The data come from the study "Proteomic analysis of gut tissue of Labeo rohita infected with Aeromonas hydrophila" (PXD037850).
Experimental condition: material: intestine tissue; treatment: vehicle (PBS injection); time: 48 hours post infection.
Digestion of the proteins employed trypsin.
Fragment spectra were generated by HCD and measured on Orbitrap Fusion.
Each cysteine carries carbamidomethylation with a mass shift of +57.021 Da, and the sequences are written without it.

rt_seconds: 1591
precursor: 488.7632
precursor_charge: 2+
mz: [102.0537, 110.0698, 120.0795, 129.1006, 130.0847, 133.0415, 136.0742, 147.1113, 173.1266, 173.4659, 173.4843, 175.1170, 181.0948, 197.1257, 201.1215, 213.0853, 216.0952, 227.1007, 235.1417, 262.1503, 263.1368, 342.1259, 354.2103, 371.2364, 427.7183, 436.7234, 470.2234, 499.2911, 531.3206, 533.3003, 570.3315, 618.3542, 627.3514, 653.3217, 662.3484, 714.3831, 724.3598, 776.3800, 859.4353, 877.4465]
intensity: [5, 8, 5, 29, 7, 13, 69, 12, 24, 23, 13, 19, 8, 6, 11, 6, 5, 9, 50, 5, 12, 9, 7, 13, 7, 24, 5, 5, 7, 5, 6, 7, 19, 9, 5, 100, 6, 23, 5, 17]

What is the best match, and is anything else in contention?
VYSGAQPVR
Certainty: 0.99

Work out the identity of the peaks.
175.12 [y1+ +R] | 371.24 [y3+ +PV] | 499.29 [y4+ +Q] | 570.33 [y5+ +A] | 627.35 [y6+ +G] | 714.38 [y7+ +S] | 877.45 [y8+ +Y] | 263.14 [b2+ +VY] | 354.21 [y3-NH3+] | 859.44 [y8-H2O+] | 235.14 [a2+] | 197.13 [int. PV] | 216.10 [int. SGA] | 136.07 [Imm-Y]

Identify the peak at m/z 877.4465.
Assignment for m/z 877.4465: y8+, i.e. the last 8 residues (YSGAQPVR), charge 1+.

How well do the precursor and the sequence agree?
Expected m/z 488.7642; deviation -2.0 ppm.

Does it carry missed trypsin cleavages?
The peptide contains none.

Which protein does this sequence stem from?
Basement membrane-specific heparan sulfate proteoglycan core protein (H4Q32_015702, A0ABQ8LG78), residues 2424 to 2432.